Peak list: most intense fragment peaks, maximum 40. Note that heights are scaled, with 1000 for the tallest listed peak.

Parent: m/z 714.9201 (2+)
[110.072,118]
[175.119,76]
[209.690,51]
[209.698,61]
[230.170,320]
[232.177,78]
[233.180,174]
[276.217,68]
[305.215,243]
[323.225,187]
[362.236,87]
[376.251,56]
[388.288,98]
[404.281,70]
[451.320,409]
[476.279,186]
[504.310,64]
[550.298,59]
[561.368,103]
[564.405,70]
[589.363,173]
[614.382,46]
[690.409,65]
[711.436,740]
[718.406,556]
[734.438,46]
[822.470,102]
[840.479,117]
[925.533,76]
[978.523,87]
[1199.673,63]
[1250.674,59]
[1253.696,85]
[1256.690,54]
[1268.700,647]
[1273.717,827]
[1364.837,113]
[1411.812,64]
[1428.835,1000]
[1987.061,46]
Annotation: 451.320 [y1 +K[TMTpro]]; 614.382 [y2 +Y]; 711.436 [y3 +P]; 840.479 [y4 +E]; 362.236 [b1 +[TMTpro]-G]; 476.279 [b2 +N]; 589.363 [b3 +I]; 718.406 [b4 +E]; 978.523 [b6 +PY]; 822.470 [y4-H2O]; 561.368 [a3]; 690.409 [a4]; 1428.835 [prec]; 305.215 [intact tag]
First choice: [TMTpro]-GNIEPYK[TMTpro]
Confidence in the match: 99%
Formula: C53[13C]14H107N11[15N]4O18
Calculated monoisotopic mass: 1427.8270 Da
Mass error: -0.9 ppm
Explained intensity: 52%
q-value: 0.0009
Taxon: Python bivittatus
Stretches of unproven order: none

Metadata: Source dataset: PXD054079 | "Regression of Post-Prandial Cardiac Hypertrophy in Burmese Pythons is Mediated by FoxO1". Organism of origin: Python bivittatus. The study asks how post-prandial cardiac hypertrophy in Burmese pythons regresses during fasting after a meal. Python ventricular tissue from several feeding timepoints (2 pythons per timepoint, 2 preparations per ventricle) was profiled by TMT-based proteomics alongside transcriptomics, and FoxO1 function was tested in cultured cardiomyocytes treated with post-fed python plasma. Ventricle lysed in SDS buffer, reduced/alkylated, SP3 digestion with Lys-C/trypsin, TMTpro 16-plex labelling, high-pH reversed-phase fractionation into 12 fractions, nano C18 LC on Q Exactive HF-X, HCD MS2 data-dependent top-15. Conditions of this sample: material: heart ventricle tissue; mixed: pooled feeding timepoints (TMT multiplex). Digestion of the proteins employed trypsin. Recorded on Q Exactive HF-X. Fragment m/z values are singly charged equivalents where a charge could be assigned, and as recorded otherwise.